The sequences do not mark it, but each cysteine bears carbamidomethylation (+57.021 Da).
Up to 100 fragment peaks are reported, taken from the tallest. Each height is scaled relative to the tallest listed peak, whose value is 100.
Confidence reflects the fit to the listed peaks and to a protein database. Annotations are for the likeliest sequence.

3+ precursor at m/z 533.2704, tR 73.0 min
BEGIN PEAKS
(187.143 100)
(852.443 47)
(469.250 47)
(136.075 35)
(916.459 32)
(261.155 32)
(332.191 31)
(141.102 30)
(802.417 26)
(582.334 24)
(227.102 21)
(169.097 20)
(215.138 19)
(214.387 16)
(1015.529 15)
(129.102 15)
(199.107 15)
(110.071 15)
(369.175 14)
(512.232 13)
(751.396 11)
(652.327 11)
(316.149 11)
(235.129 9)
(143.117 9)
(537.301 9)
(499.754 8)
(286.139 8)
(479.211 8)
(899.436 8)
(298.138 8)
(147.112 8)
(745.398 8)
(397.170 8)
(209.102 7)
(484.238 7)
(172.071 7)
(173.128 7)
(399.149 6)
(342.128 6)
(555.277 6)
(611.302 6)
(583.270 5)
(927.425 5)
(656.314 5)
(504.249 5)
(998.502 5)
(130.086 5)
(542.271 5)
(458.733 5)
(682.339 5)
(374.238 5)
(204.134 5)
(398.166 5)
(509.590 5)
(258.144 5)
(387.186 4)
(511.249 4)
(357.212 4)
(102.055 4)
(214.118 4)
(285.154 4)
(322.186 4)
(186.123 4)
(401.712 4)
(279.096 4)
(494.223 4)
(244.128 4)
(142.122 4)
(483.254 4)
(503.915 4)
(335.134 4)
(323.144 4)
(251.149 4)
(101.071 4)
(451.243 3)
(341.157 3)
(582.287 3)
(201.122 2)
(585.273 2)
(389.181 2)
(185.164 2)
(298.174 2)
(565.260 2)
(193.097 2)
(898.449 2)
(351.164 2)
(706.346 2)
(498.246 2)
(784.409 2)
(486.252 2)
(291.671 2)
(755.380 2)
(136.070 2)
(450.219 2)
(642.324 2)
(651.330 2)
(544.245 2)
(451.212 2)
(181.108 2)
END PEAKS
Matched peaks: immonium E at 102.055, immonium H at 110.071, y1-18 at 129.102, y1-17 at 130.086, immonium Y at 136.075, a2 at 141.102, y1 at 147.112, b2 at 169.097, internal NG at 172.071, internal HA-28 at 181.108, y2-18 at 186.123, internal PE-28 at 199.107, y2 at 204.134, internal HA at 209.102, internal VN at 214.118, internal PE at 227.102, y5^2 at 235.129, y3-17 at 244.128, internal IH at 251.149, y3 at 261.155, internal N[+0.9840]GI at 286.139, y6^2 at 291.671, b3 at 298.138, internal IHA at 322.186, internal HAGG at 323.144, y4 at 332.191, internal NGY at 335.134, internal PEN[+0.9840] at 342.128, internal PEN[+0.9840]G at 399.149, y8^2 at 401.712, y9-17^2 at 450.219, y9^2 at 458.733, y5 at 469.250, y10-17^2 at 499.754, y15^3 at 509.590, internal PEN[+0.9840]GI at 512.232, a6 at 555.277, b6-18 at 565.260, y6 at 582.334, b6 at 583.270, internal PEN[+0.9840]GIV at 611.302, y13-17^2 at 642.324, b7 at 682.339, y14-18^2 at 706.346, y7 at 745.398, y8 at 802.417, y9-17 at 899.436, y9 at 916.459, y10-17 at 998.502, y10 at 1015.529
Assignment: APEN[+0.9840]GIVNGYIHAGGK
Posterior probability: 95%
PTMs: deamidation on N4
Chemical formula: C70H108N20O23
Calculated mass: 1596.7896 Da
Mass error: -0.2 ppm
Share of listed intensity explained: 58%
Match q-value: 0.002
Neutral mass: 1596.789 Da
Order not fixed by the main ion series: N4-I6

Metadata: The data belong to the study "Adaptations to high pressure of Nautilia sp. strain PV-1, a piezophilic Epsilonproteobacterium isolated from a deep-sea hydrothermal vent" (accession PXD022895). The sample comes from Nautilia sp. PV-1. Conditions of this sample: strain: PV-1; material: cells; genome: NZ_CP026530. The protein sample was treated with trypsin for digestion. Which instrument? Q Exactive HF.